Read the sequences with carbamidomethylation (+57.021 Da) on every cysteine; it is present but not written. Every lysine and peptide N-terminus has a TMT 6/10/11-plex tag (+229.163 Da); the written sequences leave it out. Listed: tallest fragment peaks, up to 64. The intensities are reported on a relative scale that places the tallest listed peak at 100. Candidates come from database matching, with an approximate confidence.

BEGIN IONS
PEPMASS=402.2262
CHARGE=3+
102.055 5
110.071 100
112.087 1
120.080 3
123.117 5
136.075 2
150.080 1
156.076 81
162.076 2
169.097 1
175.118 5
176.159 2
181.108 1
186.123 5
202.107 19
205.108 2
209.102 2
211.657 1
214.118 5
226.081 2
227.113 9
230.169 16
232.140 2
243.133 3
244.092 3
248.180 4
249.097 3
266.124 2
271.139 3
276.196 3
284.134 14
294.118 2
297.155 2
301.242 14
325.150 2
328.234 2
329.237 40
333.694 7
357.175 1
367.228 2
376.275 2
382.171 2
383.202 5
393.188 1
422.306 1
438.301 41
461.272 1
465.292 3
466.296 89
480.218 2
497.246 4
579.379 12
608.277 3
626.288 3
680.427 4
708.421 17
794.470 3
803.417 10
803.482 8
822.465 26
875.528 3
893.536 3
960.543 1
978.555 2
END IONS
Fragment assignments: 156.076 y1+ | 227.113 y2+ | 284.134 y3+ | 383.202 y4+ | 497.246 y5+ | 626.288 y6+ | 329.237 b1+ | 466.296 b2+ | 579.379 b3+ | 708.421 b4+ | 822.465 b5+ | 461.272 b6++ | 978.555 b7+ | 209.102 y2-H2O+ | 266.124 y3-H2O+ | 480.218 y5-NH3+ | 608.277 y6-H2O+ | 960.543 b7-H2O+ | 301.242 a1+ | 438.301 a2+ | 680.427 a4+ | 794.470 a5+ | 186.123 NV-CO internal | 214.118 NV internal | 226.081 EN-H2O internal | 243.133 LE internal | 244.092 EN internal | 271.139 NVG internal | 357.175 LEN internal | 102.055 immonium E | 110.071 immonium H | 230.169 whole tag
Candidates:
1) VHLENVGAH (high, 99%)
Modifications: only the fixed ones; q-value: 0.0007; Species: Nematostella vectensis

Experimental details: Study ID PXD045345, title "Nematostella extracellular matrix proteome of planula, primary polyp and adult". The biological material was derived from Nematostella vectensis. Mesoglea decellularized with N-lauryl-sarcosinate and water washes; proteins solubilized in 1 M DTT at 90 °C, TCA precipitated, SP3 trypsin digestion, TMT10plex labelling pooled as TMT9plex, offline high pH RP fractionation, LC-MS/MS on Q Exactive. Protease: trypsin. Instrument: Q Exactive.